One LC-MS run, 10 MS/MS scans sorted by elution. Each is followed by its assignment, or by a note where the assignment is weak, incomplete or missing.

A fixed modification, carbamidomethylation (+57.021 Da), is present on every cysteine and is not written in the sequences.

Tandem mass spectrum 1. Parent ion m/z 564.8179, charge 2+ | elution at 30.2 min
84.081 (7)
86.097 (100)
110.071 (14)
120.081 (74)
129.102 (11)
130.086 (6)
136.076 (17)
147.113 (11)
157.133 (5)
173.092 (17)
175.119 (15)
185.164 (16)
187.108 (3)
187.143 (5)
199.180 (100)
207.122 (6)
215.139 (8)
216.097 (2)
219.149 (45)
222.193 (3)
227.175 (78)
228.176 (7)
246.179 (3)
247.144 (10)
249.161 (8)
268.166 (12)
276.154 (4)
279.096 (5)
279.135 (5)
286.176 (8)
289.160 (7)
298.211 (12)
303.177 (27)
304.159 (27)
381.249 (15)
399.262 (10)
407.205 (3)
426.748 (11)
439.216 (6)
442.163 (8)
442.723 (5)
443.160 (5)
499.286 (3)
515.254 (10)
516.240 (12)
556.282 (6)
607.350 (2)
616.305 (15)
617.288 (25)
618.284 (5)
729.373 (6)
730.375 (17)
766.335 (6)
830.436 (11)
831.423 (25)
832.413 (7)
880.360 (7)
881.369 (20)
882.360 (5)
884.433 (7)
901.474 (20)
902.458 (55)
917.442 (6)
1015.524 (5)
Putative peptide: ILATITPDQ[Deamidated]R - fairly high
Mods: deamidation on Q9
Molecular formula: C49H85N13O17
Share of listed intensity explained: 56%
Order not shown by the fragments: P7-D8
Peak assignments:
175.119	y(1)
304.159	y(2)
516.240	y(4)
617.288	y(5)
730.375	y(6)
831.423	y(7)
902.458	y(8)
1015.524	y(9)
227.175	b(2)
298.211	b(3)
399.262	b(4)
407.205	y(7)-H2O++
884.433	y(8)-H2O
442.723	y(8)-H2O++
381.249	b(4)-H2O
199.180	a(2)
173.092	int AT
187.143	int TI-CO
215.139	int TI
268.166	int LAT-H2O
286.176	int LAT
86.097	immonium L/I
228.176	b(2) isotope

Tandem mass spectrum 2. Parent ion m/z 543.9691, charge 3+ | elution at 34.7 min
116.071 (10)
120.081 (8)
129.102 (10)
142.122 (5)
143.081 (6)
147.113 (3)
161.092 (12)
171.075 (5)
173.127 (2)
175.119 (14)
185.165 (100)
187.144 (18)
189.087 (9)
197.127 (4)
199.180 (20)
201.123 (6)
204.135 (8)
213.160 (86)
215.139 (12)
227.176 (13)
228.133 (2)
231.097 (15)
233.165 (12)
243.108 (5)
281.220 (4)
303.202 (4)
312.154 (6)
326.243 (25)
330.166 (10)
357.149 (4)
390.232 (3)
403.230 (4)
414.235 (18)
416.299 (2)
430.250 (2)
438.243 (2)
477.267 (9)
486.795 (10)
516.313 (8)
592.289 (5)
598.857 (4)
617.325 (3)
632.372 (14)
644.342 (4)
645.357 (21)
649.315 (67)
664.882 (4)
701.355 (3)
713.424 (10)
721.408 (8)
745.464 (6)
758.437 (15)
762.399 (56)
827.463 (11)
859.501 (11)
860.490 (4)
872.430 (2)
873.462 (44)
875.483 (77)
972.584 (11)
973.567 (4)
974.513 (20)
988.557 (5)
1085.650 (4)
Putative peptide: STNNQILNLSELKR - fairly high
Mods: none
Molecular formula: C68H120N22O24
Share of listed intensity explained: 12%
Specificity: one end was not made by the enzyme
Order not shown by the fragments: S1-T2, N3-I6, S10-E11, L12-K13
Peak assignments:
175.119	y(1)
416.299	y(3)
632.372	y(5)
745.464	y(6)
859.501	y(7)
430.250	y(7)++
972.584	y(8)
486.795	y(8)++
721.408	y(12)++
189.087	b(2)
598.857	y(10)-NH3++
171.075	b(2)-H2O
161.092	a(2)

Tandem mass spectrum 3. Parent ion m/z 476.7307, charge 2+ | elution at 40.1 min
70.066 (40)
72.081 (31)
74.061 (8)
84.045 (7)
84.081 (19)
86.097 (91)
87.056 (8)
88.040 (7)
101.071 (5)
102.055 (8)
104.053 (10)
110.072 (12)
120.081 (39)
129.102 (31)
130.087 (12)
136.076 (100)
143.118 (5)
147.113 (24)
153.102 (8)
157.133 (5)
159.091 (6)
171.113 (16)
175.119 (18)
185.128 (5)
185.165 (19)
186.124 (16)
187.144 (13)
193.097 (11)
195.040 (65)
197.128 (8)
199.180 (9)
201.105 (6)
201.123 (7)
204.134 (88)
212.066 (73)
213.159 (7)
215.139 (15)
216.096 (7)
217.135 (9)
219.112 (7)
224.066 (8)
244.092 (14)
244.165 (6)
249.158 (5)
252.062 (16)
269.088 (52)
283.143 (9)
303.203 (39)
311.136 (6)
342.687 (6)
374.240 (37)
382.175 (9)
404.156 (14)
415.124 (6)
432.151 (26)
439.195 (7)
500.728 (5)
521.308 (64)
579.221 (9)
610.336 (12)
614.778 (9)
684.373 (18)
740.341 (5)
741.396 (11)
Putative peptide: N[Ammonia-loss]NGYFAVGK - very low; or NN[Ammonia-loss]GYFAVGK - very low
The site of the modification is ambiguous.
Peak assignments (top candidate):
147.113	y(1)
204.134	y(2)
303.203	y(3)
374.240	y(4)
521.308	y(5)
684.373	y(6)
342.687	y(6)++
741.396	y(7)
212.066	b(2)
269.088	b(3)
432.151	b(4)
579.221	b(5)
129.102	y(1)-H2O
130.087	y(1)-NH3
186.124	y(2)-H2O
195.040	b(2)-NH3
252.062	b(3)-NH3
415.124	b(4)-NH3
404.156	a(4)
143.118	int AV-CO
171.113	int AV
219.112	int FA
283.143	int YF-CO
311.136	int YF
382.175	int YFA
439.195	int GYFA
72.081	immonium V
84.081	immonium K-NH3
87.056	immonium N
120.081	immonium F
136.076	immonium Y

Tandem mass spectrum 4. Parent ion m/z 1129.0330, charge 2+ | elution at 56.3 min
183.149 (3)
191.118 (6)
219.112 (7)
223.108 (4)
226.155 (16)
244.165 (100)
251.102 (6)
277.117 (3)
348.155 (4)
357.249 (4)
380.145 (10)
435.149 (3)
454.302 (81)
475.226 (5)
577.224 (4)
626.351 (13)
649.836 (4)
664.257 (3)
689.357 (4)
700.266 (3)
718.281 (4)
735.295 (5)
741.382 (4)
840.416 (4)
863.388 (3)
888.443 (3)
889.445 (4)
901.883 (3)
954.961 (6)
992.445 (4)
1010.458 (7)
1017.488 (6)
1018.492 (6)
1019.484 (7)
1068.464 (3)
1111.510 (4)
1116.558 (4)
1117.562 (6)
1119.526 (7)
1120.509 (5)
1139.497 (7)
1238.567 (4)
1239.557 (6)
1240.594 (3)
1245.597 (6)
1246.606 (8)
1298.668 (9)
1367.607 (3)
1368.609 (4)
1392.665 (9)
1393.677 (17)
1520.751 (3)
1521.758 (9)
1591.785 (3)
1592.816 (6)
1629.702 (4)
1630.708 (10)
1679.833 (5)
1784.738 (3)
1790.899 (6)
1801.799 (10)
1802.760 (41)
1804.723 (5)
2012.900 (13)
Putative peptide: AFENDSAKFEVEFDGDPLPK via the M+2 peak - high
Mods: none
Molecular formula: C102H147N23O35
Share of listed intensity explained: 68%
Order not shown by the fragments: A1-F2, N4-D5, G15-D16, P19-K20
Peak assignments:
244.165	y(2)
357.249	y(3)
454.302	y(4)
626.351	y(6)
741.382	y(7)
888.443	y(8)
1017.488	y(9)
1116.558	y(10)
1245.597	y(11)
1392.665	y(12)
1520.751	y(13)
1591.785	y(14)
219.112	b(2)
348.155	b(3)
577.224	b(5)
664.257	b(6)
735.295	b(7)
863.388	b(8)
1010.458	b(9)
1139.497	b(10)
1238.567	b(11)
1367.607	b(12)
1629.702	b(14)
226.155	y(2)-H2O
992.445	b(9)-H2O
1784.738	b(16)-NH3
191.118	a(2)
1111.510	a(10)
277.117	int FE
435.149	int FDGD
889.445	y(8) isotope
1018.492	y(9) isotope
1117.562	y(10) isotope
1246.606	y(11) isotope
1368.609	b(12) isotope
1393.677	y(12) isotope
1521.758	y(13) isotope
1630.708	b(14) isotope

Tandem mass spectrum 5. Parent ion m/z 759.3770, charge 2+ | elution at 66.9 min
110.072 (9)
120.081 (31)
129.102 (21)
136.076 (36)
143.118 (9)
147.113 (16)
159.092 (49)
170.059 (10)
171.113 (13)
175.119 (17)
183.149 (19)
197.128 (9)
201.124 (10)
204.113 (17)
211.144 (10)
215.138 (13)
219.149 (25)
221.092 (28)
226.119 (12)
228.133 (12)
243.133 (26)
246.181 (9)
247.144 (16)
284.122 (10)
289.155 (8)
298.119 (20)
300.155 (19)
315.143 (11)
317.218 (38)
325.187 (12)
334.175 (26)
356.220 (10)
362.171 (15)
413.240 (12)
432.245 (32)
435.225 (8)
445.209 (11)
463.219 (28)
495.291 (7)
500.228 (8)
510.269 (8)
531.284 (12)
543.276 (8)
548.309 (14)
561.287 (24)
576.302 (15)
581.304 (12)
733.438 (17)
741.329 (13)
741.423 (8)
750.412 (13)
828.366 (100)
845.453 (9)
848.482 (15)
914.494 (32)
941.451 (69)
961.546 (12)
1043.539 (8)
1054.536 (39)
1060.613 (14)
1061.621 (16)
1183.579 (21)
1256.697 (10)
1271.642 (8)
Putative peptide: YGLELISCAFTSR via the M+1 peak - high
Mods: only the fixed ones
Molecular formula: C67H105N17O21S
Share of listed intensity explained: 43%
Order not shown by the fragments: Y1-G2, F10-S12
Peak assignments:
175.119	y(1)
510.269	y(4)
581.304	y(5)
741.329	y(6)
828.366	y(7)
941.451	y(8)
1054.536	y(9)
1183.579	y(10)
221.092	b(2)
334.175	b(3)
463.219	b(4)
576.302	b(5)
445.209	b(4)-H2O
435.225	a(4)
548.309	a(5)
300.155	int GLE
356.220	int LEL
413.240	int GLEL
120.081	immonium F
136.076	immonium Y

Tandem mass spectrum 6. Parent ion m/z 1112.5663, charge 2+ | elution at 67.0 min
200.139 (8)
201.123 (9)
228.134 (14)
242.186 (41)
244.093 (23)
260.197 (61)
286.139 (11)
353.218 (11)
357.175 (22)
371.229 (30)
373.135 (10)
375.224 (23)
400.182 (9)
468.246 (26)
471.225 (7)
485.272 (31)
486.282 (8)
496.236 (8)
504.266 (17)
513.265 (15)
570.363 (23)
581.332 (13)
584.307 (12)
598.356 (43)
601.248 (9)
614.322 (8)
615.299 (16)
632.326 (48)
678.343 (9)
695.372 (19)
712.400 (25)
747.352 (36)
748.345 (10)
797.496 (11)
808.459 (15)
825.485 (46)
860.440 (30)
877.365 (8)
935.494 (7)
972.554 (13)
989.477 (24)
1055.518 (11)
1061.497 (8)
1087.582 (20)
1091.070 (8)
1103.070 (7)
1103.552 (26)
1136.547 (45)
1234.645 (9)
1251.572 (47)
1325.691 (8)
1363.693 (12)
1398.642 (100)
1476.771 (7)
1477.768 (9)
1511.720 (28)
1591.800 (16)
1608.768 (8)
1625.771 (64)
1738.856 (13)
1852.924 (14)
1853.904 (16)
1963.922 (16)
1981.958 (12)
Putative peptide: LKENINIFDFELDQEDIK via the M+1 peak - high
Mods: none
Molecular formula: C100H155N23O34
Share of listed intensity explained: 84%
Order not shown by the fragments: I17-K18
Peak assignments:
260.197	y(2)
375.224	y(3)
504.266	y(4)
632.326	y(5)
747.352	y(6)
860.440	y(7)
989.477	y(8)
1136.547	y(9)
1251.572	y(10)
1398.642	y(11)
1511.720	y(12)
1625.771	y(13)
1738.856	y(14)
1981.958	y(16)
1055.518	y(17)++
242.186	b(2)
371.229	b(3)
485.272	b(4)
598.356	b(5)
712.400	b(6)
825.485	b(7)
972.554	b(8)
1087.582	b(9)
1234.645	b(10)
1363.693	b(11)
1476.771	b(12)
1591.800	b(13)
1963.922	b(16)
615.299	y(5)-NH3
353.218	b(3)-H2O
468.246	b(4)-NH3
581.332	b(5)-NH3
695.372	b(6)-NH3
808.459	b(7)-NH3
570.363	a(5)
1103.552	p-NH3++
200.139	int NI-CO
228.134	int NI
244.093	int EN
357.175	int ENI
373.135	int DQE
1477.768	b(12) isotope

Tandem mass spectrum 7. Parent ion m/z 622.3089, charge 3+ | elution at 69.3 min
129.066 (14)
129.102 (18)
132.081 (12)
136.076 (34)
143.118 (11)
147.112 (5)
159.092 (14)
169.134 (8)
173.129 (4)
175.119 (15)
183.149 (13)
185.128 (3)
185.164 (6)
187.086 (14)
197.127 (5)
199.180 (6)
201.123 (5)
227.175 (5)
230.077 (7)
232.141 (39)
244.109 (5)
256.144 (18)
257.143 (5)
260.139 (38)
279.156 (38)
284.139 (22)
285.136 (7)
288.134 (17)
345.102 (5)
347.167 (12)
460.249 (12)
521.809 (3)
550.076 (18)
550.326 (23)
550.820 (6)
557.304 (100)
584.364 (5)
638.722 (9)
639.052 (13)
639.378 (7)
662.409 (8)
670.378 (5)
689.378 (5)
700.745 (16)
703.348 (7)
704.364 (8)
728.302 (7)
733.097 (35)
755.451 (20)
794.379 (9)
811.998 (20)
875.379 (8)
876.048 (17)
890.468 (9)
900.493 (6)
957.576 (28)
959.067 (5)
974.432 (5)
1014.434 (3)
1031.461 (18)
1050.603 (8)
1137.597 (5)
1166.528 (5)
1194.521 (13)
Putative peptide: NDDVFHFVGYIPIDGR via the M+1 peak - high
Mods: none
Molecular formula: C86H122N22O25
Share of listed intensity explained: 39%
Order not shown by the fragments: N1-D2, V4-H6
Peak assignments:
175.119	y(1)
232.141	y(2)
347.167	y(3)
460.249	y(4)
557.304	y(5)
279.156	y(5)++
670.378	y(6)
890.468	y(8)
230.077	b(2)
345.102	b(3)
728.302	b(6)
875.379	b(7)
974.432	b(8)
1031.461	b(9)
1194.521	b(10)
1014.434	b(9)-NH3
1166.528	a(10)
136.076	immonium Y

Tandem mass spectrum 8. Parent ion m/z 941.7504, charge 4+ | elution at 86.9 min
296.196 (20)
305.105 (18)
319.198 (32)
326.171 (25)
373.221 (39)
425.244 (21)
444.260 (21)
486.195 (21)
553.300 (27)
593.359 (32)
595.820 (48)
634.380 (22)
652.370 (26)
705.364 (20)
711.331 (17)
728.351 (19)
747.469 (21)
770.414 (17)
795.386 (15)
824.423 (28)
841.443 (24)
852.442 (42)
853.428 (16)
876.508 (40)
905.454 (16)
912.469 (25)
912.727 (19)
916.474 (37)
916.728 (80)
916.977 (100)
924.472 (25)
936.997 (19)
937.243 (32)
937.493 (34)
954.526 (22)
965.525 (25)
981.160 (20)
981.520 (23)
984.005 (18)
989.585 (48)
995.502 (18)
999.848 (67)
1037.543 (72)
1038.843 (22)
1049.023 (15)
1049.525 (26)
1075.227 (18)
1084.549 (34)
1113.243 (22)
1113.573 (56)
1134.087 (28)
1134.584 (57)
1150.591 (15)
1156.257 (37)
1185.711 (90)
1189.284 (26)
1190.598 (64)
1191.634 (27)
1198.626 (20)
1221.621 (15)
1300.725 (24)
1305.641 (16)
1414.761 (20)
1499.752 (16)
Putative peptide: VPVENLLGGLGNGFKVAMNILNNGRFGMAAALSGTMK via the M+2 peak - low; or VPVENLLGGLGN[Deamidated]GFKVAMNILNNGRFGMAAALSGTMK via the M+1 peak - very low; or VPVENLLGGLGNGFKVAMNILNN[Deamidated]GRFGMAAALSGTMK via the M+1 peak - very low
The extra dalton could be deamidation or an isotope peak.
Peak assignments (top candidate):
1049.023	y(20)++
1084.549	y(21)++
1134.087	y(22)++
999.848	y(30)+++
1037.543	y(31)+++
1075.227	y(32)+++
1113.243	y(33)+++
1156.257	y(34)+++
1189.284	y(35)+++
1221.621	y(36)+++
916.474	y(36)++++
296.196	b(3)
425.244	b(4)
652.370	b(6)
936.997	p-NH3++++
326.171	int PVE
553.300	int PVENL
916.728	y(36)++++ isotope
916.977	y(36)++++ 2nd isotope
937.243	p-NH3++++ isotope
937.493	p-NH3++++ 2nd isotope
1049.525	y(20)++ isotope
1113.573	y(33)+++ isotope
1134.584	y(22)++ isotope

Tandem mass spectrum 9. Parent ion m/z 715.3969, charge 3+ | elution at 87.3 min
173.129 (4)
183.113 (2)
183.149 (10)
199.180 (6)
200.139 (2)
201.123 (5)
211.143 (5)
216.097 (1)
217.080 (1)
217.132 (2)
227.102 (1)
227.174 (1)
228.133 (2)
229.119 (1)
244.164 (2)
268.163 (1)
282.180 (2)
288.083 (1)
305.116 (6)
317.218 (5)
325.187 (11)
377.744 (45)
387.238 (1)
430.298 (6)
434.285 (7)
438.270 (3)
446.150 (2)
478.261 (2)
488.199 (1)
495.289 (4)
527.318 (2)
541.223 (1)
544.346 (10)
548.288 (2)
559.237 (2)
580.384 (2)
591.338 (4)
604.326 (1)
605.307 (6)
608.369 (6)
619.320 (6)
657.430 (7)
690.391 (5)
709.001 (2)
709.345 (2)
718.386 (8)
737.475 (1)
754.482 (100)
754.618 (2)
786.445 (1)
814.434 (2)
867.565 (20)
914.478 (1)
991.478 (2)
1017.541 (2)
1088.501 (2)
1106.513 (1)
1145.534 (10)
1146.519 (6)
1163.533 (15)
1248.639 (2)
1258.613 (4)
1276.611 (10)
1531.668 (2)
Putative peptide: LGPFGFVGTDDGIIPLNLGLK via the M+1 peak - high
Mods: none
Molecular formula: C101H159N23O28
Share of listed intensity explained: 81%
Order not shown by the fragments: L1-P3, F4-F6, G8-D10, G19-K21
Peak assignments:
317.218	y(3)
430.298	y(4)
544.346	y(5)
657.430	y(6)
754.482	y(7)
377.744	y(7)++
867.565	y(8)
434.285	y(8)++
268.163	b(3)
619.320	b(6)
718.386	b(7)
991.478	b(10)
1106.513	b(11)
1163.533	b(12)
1276.611	b(13)
527.318	y(5)-NH3
1088.501	b(11)-H2O
1145.534	b(12)-H2O
1258.613	b(13)-H2O
690.391	a(7)
183.149	int IP-CO
199.180	int II-CO
200.139	int LN-CO
211.143	int IP
217.080	int TD
227.174	int II
228.133	int LN
288.083	int DDG
325.187	int PLN
438.270	int IPLN
495.289	int PLNLG
548.288	int PFGFV
605.307	int PFGFVG

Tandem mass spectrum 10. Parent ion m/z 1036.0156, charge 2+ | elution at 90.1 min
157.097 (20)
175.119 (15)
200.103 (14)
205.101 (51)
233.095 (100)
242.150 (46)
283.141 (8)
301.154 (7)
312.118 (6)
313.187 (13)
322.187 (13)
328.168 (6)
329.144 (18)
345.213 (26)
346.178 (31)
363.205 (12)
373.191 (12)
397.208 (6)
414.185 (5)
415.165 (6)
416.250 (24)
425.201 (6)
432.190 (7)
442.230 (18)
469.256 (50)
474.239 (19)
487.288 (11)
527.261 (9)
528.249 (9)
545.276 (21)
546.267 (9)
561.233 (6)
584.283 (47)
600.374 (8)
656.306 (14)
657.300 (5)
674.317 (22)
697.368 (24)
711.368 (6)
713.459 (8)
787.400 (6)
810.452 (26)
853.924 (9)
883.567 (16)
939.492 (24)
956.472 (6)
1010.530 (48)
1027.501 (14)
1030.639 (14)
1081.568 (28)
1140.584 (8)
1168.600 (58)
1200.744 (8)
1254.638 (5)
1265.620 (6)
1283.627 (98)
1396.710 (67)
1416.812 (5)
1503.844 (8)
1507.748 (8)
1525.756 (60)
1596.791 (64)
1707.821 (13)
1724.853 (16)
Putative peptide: TMIQAEIDSAAELIDFFR via the M+1 peak - high
Mods: none
Molecular formula: C92H144N22O30S
Share of listed intensity explained: 80%
Order not shown by the fragments: T1-M2
Peak assignments:
175.119	y(1)
322.187	y(2)
469.256	y(3)
584.283	y(4)
697.368	y(5)
810.452	y(6)
939.492	y(7)
1010.530	y(8)
1081.568	y(9)
1168.600	y(10)
1283.627	y(11)
1396.710	y(12)
1525.756	y(13)
1596.791	y(14)
1724.853	y(15)
233.095	b(2)
346.178	b(3)
474.239	b(4)
545.276	b(5)
674.317	b(6)
787.400	b(7)
1265.620	y(11)-H2O
1507.748	y(13)-H2O
1707.821	y(15)-NH3
853.924	y(15)-H2O++
328.168	b(3)-H2O
527.261	b(5)-H2O
528.249	b(5)-NH3
656.306	b(6)-H2O
205.101	a(2)
200.103	int QA
242.150	int IQ
313.187	int IQA
329.144	int QAE
373.191	int MIQ
442.230	int IQAE

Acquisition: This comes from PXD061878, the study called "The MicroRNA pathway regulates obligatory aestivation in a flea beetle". Sampled organism(s): Psylliodes chrysocephalus. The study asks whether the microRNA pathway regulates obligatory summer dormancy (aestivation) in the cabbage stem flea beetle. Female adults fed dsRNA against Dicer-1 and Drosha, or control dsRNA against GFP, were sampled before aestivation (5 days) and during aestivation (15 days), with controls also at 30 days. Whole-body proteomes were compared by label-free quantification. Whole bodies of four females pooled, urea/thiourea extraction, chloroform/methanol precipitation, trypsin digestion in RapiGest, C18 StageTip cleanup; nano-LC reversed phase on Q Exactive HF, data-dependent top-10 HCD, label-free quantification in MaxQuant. Conditions of this sample: material: whole body, adult females (pool of 4). Digest: trypsin. These are HCD spectra.